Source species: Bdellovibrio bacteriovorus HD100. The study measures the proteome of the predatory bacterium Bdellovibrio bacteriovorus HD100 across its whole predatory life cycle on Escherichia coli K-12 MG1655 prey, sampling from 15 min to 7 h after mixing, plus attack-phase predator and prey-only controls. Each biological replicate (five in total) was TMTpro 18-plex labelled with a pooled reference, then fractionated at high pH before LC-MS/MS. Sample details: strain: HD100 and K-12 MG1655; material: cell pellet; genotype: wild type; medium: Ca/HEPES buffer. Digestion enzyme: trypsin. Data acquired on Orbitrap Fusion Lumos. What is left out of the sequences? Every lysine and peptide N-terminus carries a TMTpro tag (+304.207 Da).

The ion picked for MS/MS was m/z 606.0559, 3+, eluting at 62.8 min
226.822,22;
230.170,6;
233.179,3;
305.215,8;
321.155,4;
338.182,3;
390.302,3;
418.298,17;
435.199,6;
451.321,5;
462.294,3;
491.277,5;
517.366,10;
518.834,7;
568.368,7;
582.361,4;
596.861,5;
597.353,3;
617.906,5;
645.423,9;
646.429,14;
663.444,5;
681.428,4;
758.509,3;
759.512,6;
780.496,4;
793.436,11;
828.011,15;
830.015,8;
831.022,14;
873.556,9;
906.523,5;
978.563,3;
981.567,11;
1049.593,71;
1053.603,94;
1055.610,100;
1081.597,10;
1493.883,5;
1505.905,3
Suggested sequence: ADKIVVMK (prob. 90%)
Modifications: only the fixed ones
Theoretical neutral mass: 1815.1474 Da
Precursor mass error: -0.8 ppm
Backbone bonds with an ion: 6 of 7
Source protein: ABC transporter, nucleotide binding/ATPase protein (ygaD, Q6MRD0)
Protein's organism: Bdellovibrio bacteriovorus
Observed mass: 1815.146 Da
Peak annotations:
cleaved tag 305.215
b5++ 568.368
b4++ 518.834
b2 491.277
b6++ 617.906
y1 451.321
y6++ 663.444
y2 582.361
y4 780.496
y3 681.428
b3++ 462.294